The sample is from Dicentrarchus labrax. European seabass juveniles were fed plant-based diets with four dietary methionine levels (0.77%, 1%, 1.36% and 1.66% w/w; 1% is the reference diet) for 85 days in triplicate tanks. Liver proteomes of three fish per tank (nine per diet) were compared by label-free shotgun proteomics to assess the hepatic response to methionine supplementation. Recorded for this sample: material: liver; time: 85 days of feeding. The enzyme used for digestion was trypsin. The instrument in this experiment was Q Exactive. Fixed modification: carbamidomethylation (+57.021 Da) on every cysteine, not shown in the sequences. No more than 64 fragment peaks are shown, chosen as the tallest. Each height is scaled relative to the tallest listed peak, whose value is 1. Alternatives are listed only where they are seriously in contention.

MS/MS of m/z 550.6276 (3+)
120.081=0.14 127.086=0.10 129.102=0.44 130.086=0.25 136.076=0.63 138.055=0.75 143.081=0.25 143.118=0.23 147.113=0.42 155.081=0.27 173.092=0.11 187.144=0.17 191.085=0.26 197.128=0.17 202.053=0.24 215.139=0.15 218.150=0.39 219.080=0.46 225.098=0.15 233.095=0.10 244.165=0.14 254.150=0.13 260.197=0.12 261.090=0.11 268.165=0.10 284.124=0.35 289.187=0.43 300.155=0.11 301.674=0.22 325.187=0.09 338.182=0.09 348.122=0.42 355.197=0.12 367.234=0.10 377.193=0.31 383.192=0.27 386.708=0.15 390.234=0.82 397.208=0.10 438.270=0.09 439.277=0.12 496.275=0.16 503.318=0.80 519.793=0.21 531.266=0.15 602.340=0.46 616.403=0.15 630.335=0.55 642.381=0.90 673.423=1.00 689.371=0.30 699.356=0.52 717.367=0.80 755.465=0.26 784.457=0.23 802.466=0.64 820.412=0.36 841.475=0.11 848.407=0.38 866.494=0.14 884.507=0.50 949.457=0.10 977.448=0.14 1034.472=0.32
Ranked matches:
  YGRPGVSMEGIITAAK (prob. 99%)
Modified residues: none
Theoretical neutral mass: 1648.8607 Da
Precursor mass error: +0.2 ppm
Protein's organism: Dicentrarchus labrax
Order taken from the database: G2-R3, P4-G5
Fragment assignments:
ion	m/z
y1+	147.113
y2+	218.150
y3+	289.187
y4+	390.234
y5+	503.318
y6+	616.403
y7+	673.423
y8+	802.466
y15+++	496.275
b3+	377.193
b5+	531.266
b6+	630.335
b7+	717.367
b8+	848.407
b9+	977.448
b10+	1034.472
y1-H2O+	129.102
y1-NH3+	130.086
y8-H2O+	784.457
b7-H2O+	699.356
a6+	602.340
a7+	689.371
a8+	820.412
a9+	949.457
internal PG-CO	127.086
internal AA	143.081
internal PG	155.081
internal TA	173.092
internal IT-CO	187.144
internal SM-CO	191.085
internal IT-H2O	197.128
internal IT	215.139
internal SM	219.080
internal ME-CO	233.095
internal PGV	254.150
internal ME	261.090
internal EGI	300.155
internal SME	348.122
Y immonium	136.076